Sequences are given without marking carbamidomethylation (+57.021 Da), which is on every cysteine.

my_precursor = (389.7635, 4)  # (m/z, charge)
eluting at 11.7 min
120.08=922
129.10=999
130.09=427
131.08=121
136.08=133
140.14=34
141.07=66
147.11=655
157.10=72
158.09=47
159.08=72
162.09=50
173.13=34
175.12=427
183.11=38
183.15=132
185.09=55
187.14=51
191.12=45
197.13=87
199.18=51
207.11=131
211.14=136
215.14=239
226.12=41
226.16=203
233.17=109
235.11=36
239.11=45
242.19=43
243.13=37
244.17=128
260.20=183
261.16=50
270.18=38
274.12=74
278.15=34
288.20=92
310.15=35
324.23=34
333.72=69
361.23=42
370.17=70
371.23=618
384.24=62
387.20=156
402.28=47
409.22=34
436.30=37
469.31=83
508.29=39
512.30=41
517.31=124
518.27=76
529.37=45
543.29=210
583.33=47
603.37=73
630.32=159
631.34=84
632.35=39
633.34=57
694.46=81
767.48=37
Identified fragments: y1 +K at 147.11, y2 +P at 244.17, y4 +PK at 469.31, y6 +PK at 694.46, b2 +SP at 185.09, b5++ +IIK at 270.18, y1-H2O at 129.10, y1-NH3 at 130.09, y2-H2O at 226.16, a2 at 157.10
Likeliest peptide: SPIIKPLIPKPKPK 0.90
Elemental formula: C76H134N18O16 | Monoisotopic mass: 1555.0225 Da | Protein match: WD repeat and HMG-box DNA-binding protein 1 (WDHD1, O75717) | Location: 958-971 | Protein's organism: Homo sapiens | Measured neutral mass: 1555.025 Da

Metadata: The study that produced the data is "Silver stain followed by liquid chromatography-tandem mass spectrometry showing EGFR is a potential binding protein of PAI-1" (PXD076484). Species of origin: Homo sapiens. Proteins were cut into peptides with trypsin. Acquisition: HCD on Q Exactive Plus.